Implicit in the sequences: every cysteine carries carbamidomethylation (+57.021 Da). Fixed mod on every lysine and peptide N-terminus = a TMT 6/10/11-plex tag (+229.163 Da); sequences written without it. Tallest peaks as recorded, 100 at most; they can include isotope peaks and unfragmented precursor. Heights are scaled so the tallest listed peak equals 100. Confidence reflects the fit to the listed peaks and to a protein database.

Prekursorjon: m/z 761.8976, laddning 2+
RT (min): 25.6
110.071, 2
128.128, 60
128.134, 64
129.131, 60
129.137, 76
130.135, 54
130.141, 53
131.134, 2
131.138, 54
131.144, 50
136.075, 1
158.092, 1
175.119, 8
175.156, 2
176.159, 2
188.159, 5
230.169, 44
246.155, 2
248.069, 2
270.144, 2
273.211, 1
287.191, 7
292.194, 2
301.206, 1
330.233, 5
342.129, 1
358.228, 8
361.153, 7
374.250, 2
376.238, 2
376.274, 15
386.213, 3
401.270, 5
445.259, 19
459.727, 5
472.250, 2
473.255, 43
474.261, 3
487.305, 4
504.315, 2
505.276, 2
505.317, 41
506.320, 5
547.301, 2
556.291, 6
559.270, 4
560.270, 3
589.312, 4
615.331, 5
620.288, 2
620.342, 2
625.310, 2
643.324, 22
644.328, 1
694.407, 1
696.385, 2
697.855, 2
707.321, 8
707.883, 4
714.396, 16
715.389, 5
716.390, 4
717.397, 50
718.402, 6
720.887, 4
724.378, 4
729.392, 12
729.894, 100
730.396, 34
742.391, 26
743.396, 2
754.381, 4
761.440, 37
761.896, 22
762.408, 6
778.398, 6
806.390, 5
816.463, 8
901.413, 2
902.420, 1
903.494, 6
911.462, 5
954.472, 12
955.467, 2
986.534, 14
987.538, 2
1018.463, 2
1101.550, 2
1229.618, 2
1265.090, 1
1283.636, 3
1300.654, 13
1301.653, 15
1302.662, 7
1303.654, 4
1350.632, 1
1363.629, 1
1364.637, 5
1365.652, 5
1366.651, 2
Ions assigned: reporter 128.128; reporter 128.134; reporter 129.131; reporter 129.137; reporter 130.135; reporter 130.141; reporter 131.134; reporter 131.138; reporter 131.144; whole tag 230.169; b1+ 287.191; a2+ 330.233; PDE internal 342.129; b2+ 358.228; y1+ 376.274; a3+ 445.259; b3+ 473.255; b3+ isotope 474.261; y2-H2O+ 487.305; y2+ 505.317; y2+ isotope 506.320; b4-CH4SO+ 556.291; b4+ 620.288; y3+ 620.342; b5-CH4SO+ 643.324; b5-CH4SO+ isotope 644.328; b5+ 707.321; y4+ 717.397; y4+ isotope 718.402; precursor-CH4SO++ 729.894; precursor-CH4SO++ isotope 730.396; b6-CH4SO+ 742.391; b6-CH4SO+ isotope 743.396; precursor++ 761.896; a6+ 778.398; b6+ 806.390; y5+ 816.463; y6+ 903.494; b8-CH4SO+ 954.472; b8-CH4SO+ isotope 955.467; y7-CH4SO+ 986.534; y7-CH4SO+ isotope 987.538; b8+ 1018.463
Sequence: GADM[Oxidation]SVPDEK
P(correct): 0.99
Mods: oxidation on M4 | Elemental formula: C58[13C]8H109N13[15N]2O23S | Mass error: +3.7 ppm | Intensity explained: 80% | Protein: Rabankyrin-5 (ANKFY1, Q9P2R3) | Location: 678-687 | Species: Homo sapiens

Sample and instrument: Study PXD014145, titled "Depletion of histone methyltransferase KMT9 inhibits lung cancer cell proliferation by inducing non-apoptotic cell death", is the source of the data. The sample comes from Homo sapiens. Sample conditions: strain: A549; material: cells; time: 3 days after transfection; medium: DMEM with 10% fetal calf serum; mixed conditions: siControl and siKMT9alpha knock-down, 4 replicates each. Digest: trypsin. The spectra come from Q Exactive, and fragmentation was by HCD.